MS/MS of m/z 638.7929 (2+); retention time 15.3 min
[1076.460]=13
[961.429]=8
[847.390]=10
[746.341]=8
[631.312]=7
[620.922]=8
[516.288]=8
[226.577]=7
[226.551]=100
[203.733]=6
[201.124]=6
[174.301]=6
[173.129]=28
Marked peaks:
y5: 516.288
y6: 631.312
y7: 746.341
y8: 847.390
y9: 961.429
y10: 1076.460
b2: 201.124
a2: 173.129
Match: SLDNTDDAAAQR
Assignment confidence: 0.99
PTMs: none; Molecular formula: C49H81N17O23; Precursor error: +1.7 ppm; Intensity explained: 41%; Cleavages seen: 6 of 11; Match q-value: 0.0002; Order not fixed by the main ion series: S1-L2, A8-R12

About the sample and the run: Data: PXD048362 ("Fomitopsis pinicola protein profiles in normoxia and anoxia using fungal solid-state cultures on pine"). Source species: Fomitopsis pinicola. Protein digestion was performed with trypsin. Note that the instrument was Orbitrap Exploris 480.